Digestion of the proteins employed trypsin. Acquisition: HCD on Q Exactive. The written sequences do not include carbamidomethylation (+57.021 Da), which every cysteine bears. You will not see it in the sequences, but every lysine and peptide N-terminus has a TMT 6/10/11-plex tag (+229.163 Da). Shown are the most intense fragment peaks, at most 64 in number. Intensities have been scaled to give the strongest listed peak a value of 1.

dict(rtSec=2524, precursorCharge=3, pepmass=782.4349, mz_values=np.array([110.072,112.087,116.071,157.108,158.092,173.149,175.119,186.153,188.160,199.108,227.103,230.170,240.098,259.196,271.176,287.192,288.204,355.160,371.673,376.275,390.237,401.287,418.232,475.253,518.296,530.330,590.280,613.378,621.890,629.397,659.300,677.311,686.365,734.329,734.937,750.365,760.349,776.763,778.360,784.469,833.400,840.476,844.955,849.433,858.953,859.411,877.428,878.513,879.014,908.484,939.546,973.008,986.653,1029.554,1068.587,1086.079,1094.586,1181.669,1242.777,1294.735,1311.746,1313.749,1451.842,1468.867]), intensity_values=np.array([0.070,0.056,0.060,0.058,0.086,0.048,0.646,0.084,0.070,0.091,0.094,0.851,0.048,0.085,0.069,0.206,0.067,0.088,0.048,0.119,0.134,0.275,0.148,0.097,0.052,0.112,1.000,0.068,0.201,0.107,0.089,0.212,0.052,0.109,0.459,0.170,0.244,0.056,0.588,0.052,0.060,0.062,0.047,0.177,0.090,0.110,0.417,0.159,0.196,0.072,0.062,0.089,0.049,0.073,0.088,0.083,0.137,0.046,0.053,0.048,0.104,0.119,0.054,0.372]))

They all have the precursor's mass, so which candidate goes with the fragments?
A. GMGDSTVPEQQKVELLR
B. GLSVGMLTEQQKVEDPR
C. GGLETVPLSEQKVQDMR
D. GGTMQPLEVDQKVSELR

Answer: A
Matched b and y ions stand at 23 for A, 3 for B, 3 for C and 5 for D.

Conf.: high, 99%
Peak identities: 590.280 = b(4) | 230.170 = tag ion | 175.119 = y(1) | 778.360 = b(6) | 734.937 = y(10)²⁺ | 877.428 = b(7) | 1468.867 = y(10) | 401.287 = y(3) | 760.349 = b(6)-H2O | 677.311 = b(5) | 287.192 = b(1) | 621.890 = y(8)²⁺ | 879.014 = y(13)²⁺ M+1 | 849.433 = a(7) | 750.365 = a(6) | 878.513 = y(13)²⁺ | 418.232 = b(2) | 390.237 = a(2) | 530.330 = y(4) | 859.411 = b(7)-H2O | 629.397 = y(5) | 475.253 = b(3) | 227.103 = int(PE) | 199.108 = int(PE-CO) | 858.953 = b(12)²⁺ | 659.300 = b(5)-H2O | 973.008 = b(14)²⁺ | 355.160 = int(PEQ) | 158.092 = y(1)-NH3 | 259.196 = a(1) | 1029.554 = b(15)²⁺ | 908.484 = b(13)²⁺ | 271.176 = y(2)-NH3 | 613.378 = y(8)-NH3²⁺ | 288.204 = y(2) | 939.546 = int(PEQQKV) | 840.476 = int(PEQQK) | 157.108 = y(1)-H2O | 776.763 = parent-NH3³⁺ | 112.087 = Imm-R-NH3 | 1451.842 = y(10)-NH3 | 1242.777 = y(8) | 784.469 = y(11)²⁺ | 986.653 = y(6)